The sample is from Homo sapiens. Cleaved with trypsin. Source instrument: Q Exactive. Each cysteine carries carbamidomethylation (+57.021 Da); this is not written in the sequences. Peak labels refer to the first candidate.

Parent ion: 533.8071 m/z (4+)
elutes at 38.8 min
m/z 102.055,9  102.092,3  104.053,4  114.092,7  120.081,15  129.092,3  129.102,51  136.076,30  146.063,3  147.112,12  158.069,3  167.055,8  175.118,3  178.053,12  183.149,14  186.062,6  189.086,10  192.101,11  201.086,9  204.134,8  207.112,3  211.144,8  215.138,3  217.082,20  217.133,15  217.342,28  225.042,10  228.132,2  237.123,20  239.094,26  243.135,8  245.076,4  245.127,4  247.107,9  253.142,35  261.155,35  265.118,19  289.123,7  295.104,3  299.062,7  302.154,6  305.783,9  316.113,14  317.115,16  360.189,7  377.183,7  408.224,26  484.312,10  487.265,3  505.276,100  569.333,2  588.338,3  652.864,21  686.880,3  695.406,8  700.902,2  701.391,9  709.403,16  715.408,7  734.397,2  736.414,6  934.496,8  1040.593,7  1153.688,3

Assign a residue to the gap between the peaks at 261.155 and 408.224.
A residue mass of 147.068, that of phenylalanine (F), matches the observed gap of 147.069.

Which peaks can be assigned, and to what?
y1 147.112, y2 204.134, y3 261.155, y4 408.224, y5 505.276, y5++ 253.142, y7 715.408, b2 265.118, b8 934.496, b10++ 588.338, b11++ 652.864, b12++ 709.403, y1-H2O 129.102, b2-H2O 247.107, b3-H2O 360.189, a2 237.123, internal-IP-CO 183.149, internal-IP 211.144, internal-TL 215.138, internal-PF-CO 217.133, internal-LN 228.132, internal-IE 243.135, internal-PF 245.127, internal-LKIE 484.312, imm(E) 102.055, imm(F) 120.081, imm(Y) 136.076

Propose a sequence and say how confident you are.
YTLNKNSLKIEIPLPFGGK - confident, 99%

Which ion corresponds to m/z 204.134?
The ion y2 accounts for m/z 204.134: the last 2 residues (GK), charge 1+.

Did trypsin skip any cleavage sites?
2 missed: after K5 and K9.

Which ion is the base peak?
Assignment for m/z 505.276: y5, i.e. the last 5 residues (PFGGK), charge 1+.

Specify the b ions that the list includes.
b2, b8, b10, b11 and b12.